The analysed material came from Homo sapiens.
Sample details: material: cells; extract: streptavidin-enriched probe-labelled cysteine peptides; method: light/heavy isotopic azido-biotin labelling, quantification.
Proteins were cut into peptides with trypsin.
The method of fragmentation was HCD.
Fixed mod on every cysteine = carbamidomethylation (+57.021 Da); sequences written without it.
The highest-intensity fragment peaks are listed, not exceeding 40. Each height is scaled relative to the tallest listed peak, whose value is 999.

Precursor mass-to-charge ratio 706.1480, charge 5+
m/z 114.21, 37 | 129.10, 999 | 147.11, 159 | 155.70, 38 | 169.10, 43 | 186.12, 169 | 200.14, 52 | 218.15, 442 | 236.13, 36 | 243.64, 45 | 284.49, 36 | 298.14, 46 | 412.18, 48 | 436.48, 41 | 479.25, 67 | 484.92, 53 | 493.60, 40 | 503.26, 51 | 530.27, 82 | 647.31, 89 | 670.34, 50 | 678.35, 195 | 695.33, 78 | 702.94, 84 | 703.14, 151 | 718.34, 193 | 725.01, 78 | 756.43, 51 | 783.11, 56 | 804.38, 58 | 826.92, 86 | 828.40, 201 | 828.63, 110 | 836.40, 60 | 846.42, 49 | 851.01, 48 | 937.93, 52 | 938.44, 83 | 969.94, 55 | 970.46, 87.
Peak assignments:
129.10	y1-H2O
147.11	y1
169.10	b2-NH3
186.12	b2
200.14	y2-H2O
218.15	y2
412.18	int NPAE
484.92	b15^3+
530.27	y16^3+
647.31	y7
678.35	b14^2+
695.33	y14^2+
718.34	y8
756.43	b8
826.92	b17^2+
846.42	y9
937.93	y19^2+
Plausible peptides:
* GKKGKADAGKEGNNPAENGDAKTDQAQKAEGAGDAK, probability 90%
Modifications: none | Elemental formula: C142H236N48O57 | Theoretical neutral mass: 3525.7044 Da | Error: -0.2 ppm | Backbone bonds with an ion: 12 of 35 | Observed mass: 3525.704 Da